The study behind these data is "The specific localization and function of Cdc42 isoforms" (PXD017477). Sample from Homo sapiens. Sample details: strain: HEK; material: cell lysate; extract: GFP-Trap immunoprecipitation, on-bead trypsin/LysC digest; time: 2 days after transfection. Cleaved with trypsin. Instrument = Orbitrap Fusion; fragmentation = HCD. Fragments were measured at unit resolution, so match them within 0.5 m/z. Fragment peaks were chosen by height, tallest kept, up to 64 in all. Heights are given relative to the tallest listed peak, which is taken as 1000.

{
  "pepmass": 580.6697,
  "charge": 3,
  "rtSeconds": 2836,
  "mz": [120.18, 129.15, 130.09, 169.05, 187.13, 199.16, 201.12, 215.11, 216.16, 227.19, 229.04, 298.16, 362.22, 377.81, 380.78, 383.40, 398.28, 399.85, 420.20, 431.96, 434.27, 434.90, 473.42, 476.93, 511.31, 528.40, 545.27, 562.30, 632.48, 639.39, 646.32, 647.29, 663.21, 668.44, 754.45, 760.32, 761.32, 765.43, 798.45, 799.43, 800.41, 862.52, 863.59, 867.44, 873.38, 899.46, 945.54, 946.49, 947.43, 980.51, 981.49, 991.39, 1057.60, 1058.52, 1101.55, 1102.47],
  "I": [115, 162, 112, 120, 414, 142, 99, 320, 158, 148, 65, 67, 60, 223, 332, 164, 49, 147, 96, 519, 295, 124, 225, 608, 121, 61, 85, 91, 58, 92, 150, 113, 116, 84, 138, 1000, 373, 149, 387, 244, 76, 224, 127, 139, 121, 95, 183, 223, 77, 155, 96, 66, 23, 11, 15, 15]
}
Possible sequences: {"RLQLKDIIPTQMQR": 0.99}
PTMs: none | Elemental formula: C75H134N24O21S | Theoretical neutral mass: 1738.9876 Da | Precursor mass error: -0.2 ppm | Bonds covered: 8 of 13 | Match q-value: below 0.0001 | Protein: Rho guanine nucleotide exchange factor 12 (ARHGEF12, Q9NZN5)
Annotated peaks: 129.15: a1 | 377.81: b6++ | 380.78: y6++ | 398.28: b3 | 434.27: y3 or b7++ | 511.31: b4 | 545.27: y4-NH3 | 562.30: y4 | 639.39: b5 | 646.32: y5-NH3 | 663.21: y5 | 754.45: b6 | 760.32: y6 | 761.32: y6 13C | 867.44: b7 | 873.38: y7 | 980.51: b8 | 981.49: b8 13C | 1101.55: y9